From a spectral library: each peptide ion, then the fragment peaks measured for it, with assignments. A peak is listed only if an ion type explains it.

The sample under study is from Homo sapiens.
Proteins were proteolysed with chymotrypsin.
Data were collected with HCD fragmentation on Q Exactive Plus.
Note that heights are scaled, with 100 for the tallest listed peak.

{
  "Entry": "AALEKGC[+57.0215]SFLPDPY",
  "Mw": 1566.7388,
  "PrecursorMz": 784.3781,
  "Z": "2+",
  "mz_values": [120.081,136.076,143.082,182.081,183.149,185.092,211.144,213.087,243.134,256.165,279.134,310.139,326.171,385.209,394.161,491.213,513.304,570.328,604.298,730.354,817.383,946.445,964.455,1049.546,1059.530,1077.539,1289.622],
  "intensity_values": [2.90,1.61,1.47,2.07,1.48,2.02,2.59,8.87,1.58,2.70,100.00,1.67,1.70,2.52,6.75,14.11,1.55,1.60,2.89,2.10,1.66,1.27,4.61,2.38,2.12,8.64,5.41],
  "label": ["immonium F","immonium Y","b2+","y1+","internal LP-CO","internal PD-CO","internal LP","internal PD","internal LE","b3+","y2+","internal PDP","internal LPD","b4+","y3+","y4+","b5+","b6+","y5+","b7+","b8+","b9-H2O+","b9+","a10+","b10-H2O+","b10+","b12+"]
}
Match probability: 0.99

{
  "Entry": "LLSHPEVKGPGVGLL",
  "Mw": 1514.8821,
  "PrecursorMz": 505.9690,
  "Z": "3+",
  "mz_values": [110.071,132.102,199.180,212.102,227.175,245.185,270.180,283.177,311.171,320.171,338.182,423.271,433.254,451.265,627.353,636.358,645.358,677.359,683.889,692.900,701.907,776.429,961.541,1065.628],
  "intensity_values": [28.30,62.84,100.00,6.59,23.69,8.02,6.35,16.48,8.04,5.78,9.84,10.94,7.61,20.29,20.09,16.82,8.92,5.94,5.91,7.30,6.14,11.23,8.24,18.73],
  "label": ["immonium H","y1+","a2+","internal GPG","b2+","y2+","internal VGL","internal KGP","internal GPGV","internal LSH-H2O","internal LSH","a4+","b4-H2O+","b4+","b13-H2O++","b13++","y13++","b6+","b14-H2O++","b14++","y14++","b7+","b9+","y11+"]
}
Match probability: 0.99